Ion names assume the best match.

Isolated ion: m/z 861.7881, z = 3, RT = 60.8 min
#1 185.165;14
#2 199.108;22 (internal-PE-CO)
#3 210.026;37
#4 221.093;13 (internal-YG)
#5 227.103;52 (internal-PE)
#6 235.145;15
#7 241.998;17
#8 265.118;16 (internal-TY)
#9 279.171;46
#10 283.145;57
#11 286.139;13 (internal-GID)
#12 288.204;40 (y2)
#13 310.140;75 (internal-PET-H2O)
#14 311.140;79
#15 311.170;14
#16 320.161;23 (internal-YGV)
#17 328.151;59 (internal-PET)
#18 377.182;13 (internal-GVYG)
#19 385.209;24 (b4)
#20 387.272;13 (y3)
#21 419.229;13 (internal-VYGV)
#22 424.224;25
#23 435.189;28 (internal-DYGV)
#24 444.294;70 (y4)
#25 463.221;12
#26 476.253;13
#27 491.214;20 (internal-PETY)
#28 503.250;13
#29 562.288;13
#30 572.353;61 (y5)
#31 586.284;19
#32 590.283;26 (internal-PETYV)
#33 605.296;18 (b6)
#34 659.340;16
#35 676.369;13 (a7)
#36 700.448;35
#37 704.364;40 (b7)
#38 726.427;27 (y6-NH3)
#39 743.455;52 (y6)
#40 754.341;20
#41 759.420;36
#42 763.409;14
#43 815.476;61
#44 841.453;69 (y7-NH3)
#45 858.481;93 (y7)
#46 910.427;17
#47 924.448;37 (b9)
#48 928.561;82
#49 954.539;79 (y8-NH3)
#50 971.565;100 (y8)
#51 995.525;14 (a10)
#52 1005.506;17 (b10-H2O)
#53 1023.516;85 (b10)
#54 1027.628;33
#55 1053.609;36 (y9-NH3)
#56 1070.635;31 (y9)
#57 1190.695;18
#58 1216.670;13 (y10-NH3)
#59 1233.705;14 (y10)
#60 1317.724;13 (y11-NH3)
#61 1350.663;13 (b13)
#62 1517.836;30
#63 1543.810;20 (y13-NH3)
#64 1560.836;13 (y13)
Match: VGIDYGVYGVPETYVIDK(+43.01)QGVIR (90%)
Monoisotopic mass: 2582.3381 Da; Mass error: +1.7 ppm; Intensity explained: 65%; Backbone bonds with an ion: 14 of 22; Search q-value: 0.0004; Source protein: Cytochrome c-type biogenesis protein CcmG (ccmG, A0A0S4KMB7); Species: Candidatus Nitrospira; Observed mass: 2582.342 Da; Residues whose order the peaks leave open: V1-D4, Y5-G6, Y8-G9, P11-T13, I22-R23

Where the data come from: Organism: Candidatus Nitrospira inopinata. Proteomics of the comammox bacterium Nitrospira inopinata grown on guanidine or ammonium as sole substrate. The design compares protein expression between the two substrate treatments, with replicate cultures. Digest: trypsin. Precursors were fragmented using HCD; instrument: Q Exactive HF.